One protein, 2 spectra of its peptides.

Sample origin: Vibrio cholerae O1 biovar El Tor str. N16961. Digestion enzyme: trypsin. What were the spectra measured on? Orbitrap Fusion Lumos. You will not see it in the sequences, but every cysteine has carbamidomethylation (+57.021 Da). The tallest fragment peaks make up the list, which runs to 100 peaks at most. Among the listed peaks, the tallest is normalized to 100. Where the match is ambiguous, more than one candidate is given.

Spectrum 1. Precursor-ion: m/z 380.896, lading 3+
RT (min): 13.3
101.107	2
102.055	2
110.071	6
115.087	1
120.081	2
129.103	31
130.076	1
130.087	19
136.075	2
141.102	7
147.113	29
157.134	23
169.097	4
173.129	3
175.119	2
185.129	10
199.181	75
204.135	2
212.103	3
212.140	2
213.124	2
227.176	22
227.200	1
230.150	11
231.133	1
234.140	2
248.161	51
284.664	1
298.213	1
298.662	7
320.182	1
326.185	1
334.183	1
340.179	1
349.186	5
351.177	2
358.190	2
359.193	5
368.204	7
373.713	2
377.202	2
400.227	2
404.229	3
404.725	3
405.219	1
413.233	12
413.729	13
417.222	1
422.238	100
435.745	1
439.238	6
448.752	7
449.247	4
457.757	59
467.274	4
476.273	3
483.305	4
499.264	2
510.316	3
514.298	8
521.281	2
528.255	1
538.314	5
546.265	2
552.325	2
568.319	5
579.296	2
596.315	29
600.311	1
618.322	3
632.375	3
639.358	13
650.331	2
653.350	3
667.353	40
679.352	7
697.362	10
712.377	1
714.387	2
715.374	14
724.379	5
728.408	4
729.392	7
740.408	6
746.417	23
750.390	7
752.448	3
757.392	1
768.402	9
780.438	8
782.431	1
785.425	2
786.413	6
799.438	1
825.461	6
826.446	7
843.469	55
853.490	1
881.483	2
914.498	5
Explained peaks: y1 (147.113) | y2 (248.161) | y3 (377.202) | y4 (476.273) | y5 (632.375) | y6 (746.417) | y6^2 (373.713) | y7 (843.469) | y7^2 (422.238) | y8 (914.498) | y8^2 (457.757) | y9^2 (514.298) | b2 (227.176) | b3 (298.213) | y1-H2O (129.103) | y1-NH3 (130.087) | y2-H2O (230.150) | y2-NH3 (231.133) | y3-H2O (359.193) | y6-H2O (728.408) | y6-NH3 (729.392) | y7-H2O (825.461) | y7-NH3 (826.446) | y7-H2O^2 (413.233) | y7-NH3^2 (413.729) | y8-H2O^2 (448.752) | y8-NH3^2 (449.247) | a2 (199.181) | int AP-CO (141.102) | int LA-CO (157.134) | int AP (169.097) | int LA (185.129) | int PN (212.103) | int PNR (368.204) | int PNRV (467.274) | int NRVE (499.264) | int PNRVE (596.315) | int PNRVET (697.362) | immonium K (101.107) | immonium E (102.055)
Proposed peptide: LLAPNRVETK - almost certain

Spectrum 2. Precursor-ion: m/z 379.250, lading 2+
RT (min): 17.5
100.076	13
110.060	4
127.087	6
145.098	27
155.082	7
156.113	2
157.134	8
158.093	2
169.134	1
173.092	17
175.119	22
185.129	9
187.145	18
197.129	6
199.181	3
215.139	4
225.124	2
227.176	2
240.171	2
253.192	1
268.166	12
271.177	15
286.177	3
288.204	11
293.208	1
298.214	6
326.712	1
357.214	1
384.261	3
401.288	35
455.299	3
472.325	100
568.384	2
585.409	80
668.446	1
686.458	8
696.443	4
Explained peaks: y1 (175.119) | y2 (288.204) | y3 (401.288) | y4 (472.325) | y5 (585.409) | y5^2 (293.208) | y6 (686.458) | b2 (173.092) | b3 (286.177) | b4 (357.214) | y1-NH3 (158.093) | y2-NH3 (271.177) | y3-NH3 (384.261) | y4-NH3 (455.299) | y5-NH3 (568.384) | y6-H2O (668.446) | b2-H2O (155.082) | b3-H2O (268.166) | a2 (145.098) | int LA-CO (157.134) | int LA (185.129) | int TL-CO (187.145) | int TL-H2O (197.129) | int II-CO (199.181) | int TL (215.139) | int II (227.176) | int LAI (298.214)
Proposed peptide: ATLAIIR - almost certain

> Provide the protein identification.
P-type Zn(2+) transporter (VC_1033, Q9KT72).

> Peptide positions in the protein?
LLAPNRVETK (545-554), ATLAIIR (708-714).

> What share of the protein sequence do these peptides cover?
17 of 768 residues (2%).